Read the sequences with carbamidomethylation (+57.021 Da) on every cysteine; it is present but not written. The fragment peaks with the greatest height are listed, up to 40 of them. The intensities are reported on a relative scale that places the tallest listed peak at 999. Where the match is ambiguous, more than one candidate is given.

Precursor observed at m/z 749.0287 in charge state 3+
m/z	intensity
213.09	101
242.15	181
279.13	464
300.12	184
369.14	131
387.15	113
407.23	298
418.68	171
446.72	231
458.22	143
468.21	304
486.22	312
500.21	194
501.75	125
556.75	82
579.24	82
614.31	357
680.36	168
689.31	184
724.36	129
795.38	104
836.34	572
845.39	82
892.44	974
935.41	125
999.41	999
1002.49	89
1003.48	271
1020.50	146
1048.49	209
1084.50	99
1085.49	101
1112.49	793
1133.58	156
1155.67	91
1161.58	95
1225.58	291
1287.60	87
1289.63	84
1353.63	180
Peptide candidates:
#1 KGGETSEM[+15.9949]YLIQPDSSVKPY - 99%
Mods: oxidation on M8 | Molecular formula: C98H153N23O35S | Intensity explained: 88% | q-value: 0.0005 | Source protein: Fibrinogen beta chain (FGB, P02675) | Position in protein: 247-266 | Organism: Homo sapiens | Neutral mass: 2244.064 Da | Termini: one end was not made by the enzyme | Order not shown by the fragments: K1-E7, S15-V17, P19-Y20
Peak annotations: 279.13 y2+ +PY; 407.23 y3+ +K; 680.36 y6+ +SSV; 795.38 y7+ +D; 892.44 y8+ +P; 446.72 y8++; 1020.50 y9+ +Q; 1133.58 y10+ +I; 689.31 b7+; 836.34 b8+ +M[+15.9949]; 418.68 b8++; 999.41 b9+ +Y; 500.21 b9++; 1112.49 b10+ +L; 556.75 b10++; 1225.58 b11+ +I; 1353.63 b12+ +Q; 1002.49 y9-H2O+; 1003.48 y9-NH3+; 501.75 y9-H2O++; 935.41 b9-CH4SO+; 1048.49 b10-CH4SO+; 1161.58 b11-CH4SO+; 1084.50 a10+; 213.09 PD internal; 242.15 IQ internal; 300.12 PDS internal; 387.15 PDSS internal; 486.22 PDSSV internal; 614.31 PDSSVK internal; 1085.49 a10+ 13C

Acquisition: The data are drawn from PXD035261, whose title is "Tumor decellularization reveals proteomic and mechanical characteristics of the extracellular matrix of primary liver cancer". The sample derives from Homo sapiens. The protease used was trypsin. How were the spectra acquired? On Orbitrap Fusion Lumos, using HCD.